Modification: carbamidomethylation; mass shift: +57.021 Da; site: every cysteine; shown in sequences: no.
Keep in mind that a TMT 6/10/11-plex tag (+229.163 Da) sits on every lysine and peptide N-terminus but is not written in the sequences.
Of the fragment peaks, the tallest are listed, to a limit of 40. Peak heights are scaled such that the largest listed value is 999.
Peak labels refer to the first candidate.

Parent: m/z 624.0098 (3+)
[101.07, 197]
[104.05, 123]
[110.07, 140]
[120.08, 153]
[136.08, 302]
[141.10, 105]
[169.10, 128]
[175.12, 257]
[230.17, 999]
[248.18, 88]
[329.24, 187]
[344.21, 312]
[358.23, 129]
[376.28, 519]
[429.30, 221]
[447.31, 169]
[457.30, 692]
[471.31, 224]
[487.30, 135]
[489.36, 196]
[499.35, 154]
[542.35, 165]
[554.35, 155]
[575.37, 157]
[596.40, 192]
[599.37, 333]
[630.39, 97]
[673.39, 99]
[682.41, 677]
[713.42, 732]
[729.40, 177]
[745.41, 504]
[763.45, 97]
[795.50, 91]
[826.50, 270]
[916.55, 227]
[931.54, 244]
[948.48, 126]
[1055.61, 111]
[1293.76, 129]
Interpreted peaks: {"y1 +R": 175.12, "y4 +ALQ": 487.30, "y6 +NQ": 729.40, "b1 +N": 344.21, "b2 +I": 457.30, "b3 +P": 554.35, "b5 +AG": 682.41, "b6 +L": 795.50, "a2": 429.30, "Imm-Q": 101.07, "Imm-M": 104.05, "tag ion": 230.17}
Shortlist: {"NIPAGLQSMNQALQR": "secure"}
Chemical formula: C76[13C]4H137N24[15N]O24S | Calculated mass: 1869.0094 Da | Intensity explained: 40% | Backbone bonds with an ion: 8 of 14 | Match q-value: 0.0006 | Protein match: Rab-like protein 6 (RABL6, Q3YEC7) | Protein positions: 20-34

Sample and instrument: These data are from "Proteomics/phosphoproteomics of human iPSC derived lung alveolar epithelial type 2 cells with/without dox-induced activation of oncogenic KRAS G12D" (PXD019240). Taxonomy: Homo sapiens. Conditions of this sample: strain: iPSC line with NKX2-1 GFP and SFTPC tdTomato reporters; material: iPSC-derived alveolar epithelial type 2 cells; genotype: doxycycline-inducible KRAS G12D in AAVS1; extract: whole proteome; tmt mix: doxycycline vs vehicle. The protein sample was treated with trypsin for digestion. Measured on Q Exactive HF-X. Processing: isotope clusters collapsed and converted to charge 1; other peaks left as measured.